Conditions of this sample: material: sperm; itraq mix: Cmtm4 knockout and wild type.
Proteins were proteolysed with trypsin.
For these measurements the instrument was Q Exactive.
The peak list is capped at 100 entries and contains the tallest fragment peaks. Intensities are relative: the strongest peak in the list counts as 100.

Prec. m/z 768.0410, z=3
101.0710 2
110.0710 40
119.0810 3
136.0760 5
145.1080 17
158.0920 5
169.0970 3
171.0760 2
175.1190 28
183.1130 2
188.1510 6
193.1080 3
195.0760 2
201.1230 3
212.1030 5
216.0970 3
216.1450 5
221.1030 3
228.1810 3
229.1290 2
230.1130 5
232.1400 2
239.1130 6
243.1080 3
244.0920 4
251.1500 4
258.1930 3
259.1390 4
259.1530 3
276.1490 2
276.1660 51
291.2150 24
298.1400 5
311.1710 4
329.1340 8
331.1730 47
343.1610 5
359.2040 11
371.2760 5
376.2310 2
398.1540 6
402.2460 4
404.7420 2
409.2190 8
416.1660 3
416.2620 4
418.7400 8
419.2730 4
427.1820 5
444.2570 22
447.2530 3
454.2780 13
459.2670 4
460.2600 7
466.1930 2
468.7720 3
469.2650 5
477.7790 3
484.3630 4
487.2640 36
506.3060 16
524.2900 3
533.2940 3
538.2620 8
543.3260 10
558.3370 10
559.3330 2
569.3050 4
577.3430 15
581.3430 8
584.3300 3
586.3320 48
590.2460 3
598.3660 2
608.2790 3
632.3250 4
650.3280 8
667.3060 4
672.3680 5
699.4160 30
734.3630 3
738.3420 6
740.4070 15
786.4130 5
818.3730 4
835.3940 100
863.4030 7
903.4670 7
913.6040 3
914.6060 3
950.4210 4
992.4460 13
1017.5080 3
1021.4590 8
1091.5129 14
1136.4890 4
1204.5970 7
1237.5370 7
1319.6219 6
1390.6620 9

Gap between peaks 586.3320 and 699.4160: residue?
It works out to 113.0840, which fits leucine or isoleucine (L/I) (residue mass 113.0841).

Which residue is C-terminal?
That is arginine (R).

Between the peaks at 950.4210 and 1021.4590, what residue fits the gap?
The residue mass of alanine (A) is 71.0371, which matches the gap of 71.0380.

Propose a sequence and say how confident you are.
[+144.1021]-VDQVLHTQTDADPAEEYAR
Confidence: 0.99

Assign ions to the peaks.
835.3940,y7
586.3320,b4
110.0710,immonium H
487.2640,b3
699.4160,b5
175.1190,y1
145.1080,intact tag
359.2040,b2
558.3370,a4
538.2620,y4
409.2190,y3
1021.4590,y9
418.7400,b6 2+
460.2600,b7-H2O 2+
1237.5370,y11
239.1130,internal HT
738.3420,y6
427.1820,internal PAEE
136.0760,immonium Y
230.1130,internal TQ
343.1610,internal DQV
212.1030,internal TQ-H2O
158.0920,y1-NH3
469.2650,b7 2+
298.1400,internal PAE
569.3050,b4-NH3
632.3250,b10-H2O 2+
1136.4890,y10
950.4210,y8
459.2670,a3
244.0920,internal DQ
251.1500,internal LH
667.3060,y5
818.3730,y7-NH3
169.0970,internal PA
221.1030,internal HT-H2O
734.3630,b12 2+
524.2900,b8-H2O 2+
216.0970,internal DQ-CO
590.2460,internal PAEEY
533.2940,b8 2+
229.1290,y2-NH3
101.0710,immonium Q

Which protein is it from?
Thimet oligopeptidase (Thop1, Q8C1A5), residues 560 to 578.

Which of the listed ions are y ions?
y1, y3, y4, y5, y6, y7, y8, y9, y10 and y11.

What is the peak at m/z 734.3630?
m/z 734.3630 is identified as b12 2+, representing the first 12 residues (VDQVLHTQTDAD), charge 2+.